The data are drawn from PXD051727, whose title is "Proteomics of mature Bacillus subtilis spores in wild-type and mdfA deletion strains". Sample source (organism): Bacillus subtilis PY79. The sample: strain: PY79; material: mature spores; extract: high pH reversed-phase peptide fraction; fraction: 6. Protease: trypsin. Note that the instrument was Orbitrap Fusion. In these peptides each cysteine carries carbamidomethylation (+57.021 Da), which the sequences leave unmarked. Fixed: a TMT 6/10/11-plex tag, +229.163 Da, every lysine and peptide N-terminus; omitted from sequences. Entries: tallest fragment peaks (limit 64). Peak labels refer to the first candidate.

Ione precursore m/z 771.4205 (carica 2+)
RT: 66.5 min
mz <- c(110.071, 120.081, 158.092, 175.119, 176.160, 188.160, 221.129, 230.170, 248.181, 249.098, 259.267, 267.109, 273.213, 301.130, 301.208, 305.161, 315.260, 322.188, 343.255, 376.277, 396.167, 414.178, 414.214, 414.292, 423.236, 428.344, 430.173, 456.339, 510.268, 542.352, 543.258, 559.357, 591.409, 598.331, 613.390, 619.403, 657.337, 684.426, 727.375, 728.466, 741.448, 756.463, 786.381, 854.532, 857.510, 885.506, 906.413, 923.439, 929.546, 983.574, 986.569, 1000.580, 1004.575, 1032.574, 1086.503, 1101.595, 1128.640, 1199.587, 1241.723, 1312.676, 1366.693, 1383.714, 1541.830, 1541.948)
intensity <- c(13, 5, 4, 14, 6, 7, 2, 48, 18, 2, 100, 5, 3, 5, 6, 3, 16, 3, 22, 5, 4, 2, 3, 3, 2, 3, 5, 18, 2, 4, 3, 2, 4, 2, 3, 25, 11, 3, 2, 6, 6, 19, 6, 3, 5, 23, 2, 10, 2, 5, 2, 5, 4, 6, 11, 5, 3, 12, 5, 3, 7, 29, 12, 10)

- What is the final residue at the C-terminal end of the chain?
  Arginine, written R.

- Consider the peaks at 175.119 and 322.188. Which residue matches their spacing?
  A gap of 147.069 fits phenylalanine (F), residue mass 147.068.

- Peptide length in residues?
  A total of 10 residues.

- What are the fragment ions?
  110.071: Imm-H; 120.081: Imm-F; 158.092: y1-NH3; 175.119: y1; 230.170: whole tag; 249.098: internal HE-H2O; 267.109: internal HE; 301.130: internal YH; 305.161: y2-NH3; 315.260: a1; 322.188: y2; 343.255: b1; 396.167: internal HEF-H2O; 414.178: internal HEF; 414.214: internal LYH; 423.236: y3; 428.344: a2; 430.173: internal YHE; 456.339: b2; 510.268: y4; 543.258: internal LYHE; 591.409: a3; 619.403: b3; 657.337: y5; 728.466: a4; 756.463: b4; 786.381: y6; 857.510: a5; 885.506: b5; 906.413: y7-NH3; 923.439: y7; 1004.575: a6; 1032.574: b6; 1086.503: y8; 1101.595: b7-H2O; 1199.587: y9; 1541.830: parent

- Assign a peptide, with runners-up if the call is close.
  LLYHEFSTFR
Assignment confidence: 0.99
Other contenders: none in contention
Likely interfering peptide: ALQAAGLEVTAIR, 2+, precursor 771.46. Ions: 414.292: b2; 542.352: b3; 559.357: y5; 613.390: b4; 684.426: b5; 741.448: b6; 854.532: b7; 929.546: y9; 983.574: b8; 1000.580: y10; 1128.640: y11; 1241.723: y12